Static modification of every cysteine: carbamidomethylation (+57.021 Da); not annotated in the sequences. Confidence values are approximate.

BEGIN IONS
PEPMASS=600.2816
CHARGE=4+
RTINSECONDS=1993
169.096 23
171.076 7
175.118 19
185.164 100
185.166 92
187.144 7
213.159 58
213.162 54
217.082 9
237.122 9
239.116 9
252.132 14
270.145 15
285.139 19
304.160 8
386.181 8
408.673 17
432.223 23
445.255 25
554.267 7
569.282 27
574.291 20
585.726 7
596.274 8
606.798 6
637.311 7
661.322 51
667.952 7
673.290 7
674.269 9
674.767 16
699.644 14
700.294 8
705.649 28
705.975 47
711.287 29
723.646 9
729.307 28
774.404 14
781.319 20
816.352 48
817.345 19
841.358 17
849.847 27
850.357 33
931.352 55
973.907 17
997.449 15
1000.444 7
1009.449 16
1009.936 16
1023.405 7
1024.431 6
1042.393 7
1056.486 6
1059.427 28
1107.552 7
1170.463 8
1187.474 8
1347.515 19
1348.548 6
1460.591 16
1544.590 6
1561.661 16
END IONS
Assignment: VIAPATFHTICQQDSCHQER
Est. probability: 99%
Molecular formula: C100H156N32O33S2 | Theoretical neutral mass: 2397.0954 Da | Share of listed intensity explained: 58% | Bonds covered: 17 of 19 | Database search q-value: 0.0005 | Protein match: von Willebrand factor (Vwf, Q8CIZ8) | Location: 2153-2172 | Taxon: Mus musculus | Precursor neutral mass: 2397.097 Da | Residues whose order the peaks leave open: V1-I2, T6-F7
Annotation:
internal AP 169.096
y1 175.118
a2 185.164
b2 213.159
internal PAT-H2O 252.132
internal PAT 270.145
y4^2 285.139
y2 304.160
internal TFH 386.181
y6^2 408.673
y3 432.223
internal PATFH 554.267
y4 569.282
y9-NH3^2 585.726
y16^3 673.290
y10^2 674.269
y17^3 705.649
y5-H2O 711.287
y5 729.307
y12^2 781.319
y6 816.352
y13-NH3^2 841.358
y13^2 849.847
y7 931.352
y15^2 973.907
y16-H2O^2 1000.444
y16^2 1009.449
y8-NH3 1042.393
y8 1059.427
y9-NH3 1170.463
y9 1187.474
y10 1347.515
y11 1460.591
y12 1561.661

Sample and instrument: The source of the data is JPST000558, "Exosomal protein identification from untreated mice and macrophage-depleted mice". The analysed material came from Mus musculus. The peptides result from digestion with trypsin. The data come from Q Exactive.